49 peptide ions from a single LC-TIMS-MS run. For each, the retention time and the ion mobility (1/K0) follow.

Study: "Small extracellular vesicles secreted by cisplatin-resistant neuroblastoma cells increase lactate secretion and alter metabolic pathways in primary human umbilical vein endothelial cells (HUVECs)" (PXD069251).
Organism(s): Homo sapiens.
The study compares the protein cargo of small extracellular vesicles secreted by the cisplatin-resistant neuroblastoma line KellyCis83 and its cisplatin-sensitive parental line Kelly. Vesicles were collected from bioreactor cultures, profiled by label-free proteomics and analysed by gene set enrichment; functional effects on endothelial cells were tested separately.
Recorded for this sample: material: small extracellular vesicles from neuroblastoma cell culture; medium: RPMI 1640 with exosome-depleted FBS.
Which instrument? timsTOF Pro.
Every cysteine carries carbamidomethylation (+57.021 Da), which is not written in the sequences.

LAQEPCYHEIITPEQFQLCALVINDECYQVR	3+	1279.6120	50.3	1.101
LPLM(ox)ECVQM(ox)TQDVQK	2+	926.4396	24.3	1.102
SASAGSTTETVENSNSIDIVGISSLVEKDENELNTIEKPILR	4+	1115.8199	54.4	1.199
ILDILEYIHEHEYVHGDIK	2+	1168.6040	42.9	1.306
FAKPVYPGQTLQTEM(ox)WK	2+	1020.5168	29.3	1.171
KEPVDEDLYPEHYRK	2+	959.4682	16.1	1.111
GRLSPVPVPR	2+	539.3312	21.8	0.856
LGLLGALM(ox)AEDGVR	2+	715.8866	43.4	0.991
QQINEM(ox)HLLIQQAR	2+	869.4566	22.0	1.104
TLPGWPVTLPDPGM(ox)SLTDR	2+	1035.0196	49.5	1.163
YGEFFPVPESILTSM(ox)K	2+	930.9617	49.7	1.101
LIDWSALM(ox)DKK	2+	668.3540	30.4	0.972
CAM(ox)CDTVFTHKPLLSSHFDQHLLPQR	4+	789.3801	31.3	0.981
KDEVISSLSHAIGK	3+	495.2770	25.0	0.809
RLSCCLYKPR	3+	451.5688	11.7	0.776
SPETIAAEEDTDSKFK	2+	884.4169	19.9	1.155
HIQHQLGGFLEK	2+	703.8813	18.3	1.004
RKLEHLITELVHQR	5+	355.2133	24.3	0.714
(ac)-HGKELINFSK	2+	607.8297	24.6	0.931
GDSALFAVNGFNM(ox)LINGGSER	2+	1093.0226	49.5	1.187
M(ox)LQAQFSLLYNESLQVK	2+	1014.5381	46.0	1.193
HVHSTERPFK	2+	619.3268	8.8	0.898
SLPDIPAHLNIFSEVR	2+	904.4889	45.9	1.133
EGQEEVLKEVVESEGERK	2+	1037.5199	26.9	1.215
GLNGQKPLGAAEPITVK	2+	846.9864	23.3	1.087
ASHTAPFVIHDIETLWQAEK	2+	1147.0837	45.0	1.305
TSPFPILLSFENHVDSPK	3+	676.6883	48.6	0.907
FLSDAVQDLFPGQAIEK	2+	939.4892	48.4	1.119
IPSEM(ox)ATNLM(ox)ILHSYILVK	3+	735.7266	42.1	0.978
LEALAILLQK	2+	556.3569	45.7	0.875
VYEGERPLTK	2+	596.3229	11.2	0.911
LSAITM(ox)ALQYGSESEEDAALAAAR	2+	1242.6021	45.1	1.272
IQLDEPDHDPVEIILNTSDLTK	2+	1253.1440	48.8	1.333
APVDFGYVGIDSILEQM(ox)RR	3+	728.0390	45.7	0.969
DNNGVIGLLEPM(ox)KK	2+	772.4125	33.2	1.031
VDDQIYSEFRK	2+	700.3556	23.1	0.980
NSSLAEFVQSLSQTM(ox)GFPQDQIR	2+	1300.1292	53.0	1.294
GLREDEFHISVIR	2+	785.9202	28.9	1.059
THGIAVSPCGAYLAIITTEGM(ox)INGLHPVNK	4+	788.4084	47.2	1.012
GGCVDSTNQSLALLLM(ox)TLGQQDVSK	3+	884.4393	54.4	1.095
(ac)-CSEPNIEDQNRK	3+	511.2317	11.7	0.742
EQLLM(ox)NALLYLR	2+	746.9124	48.8	1.018
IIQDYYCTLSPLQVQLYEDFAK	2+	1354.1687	55.3	1.343
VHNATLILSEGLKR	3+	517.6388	22.5	0.830
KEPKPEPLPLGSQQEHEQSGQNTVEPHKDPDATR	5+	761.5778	14.4	0.977
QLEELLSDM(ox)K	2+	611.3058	27.0	0.926
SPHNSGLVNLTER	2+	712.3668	17.9	0.963
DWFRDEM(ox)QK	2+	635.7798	19.5	0.911
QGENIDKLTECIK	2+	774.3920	24.3	1.029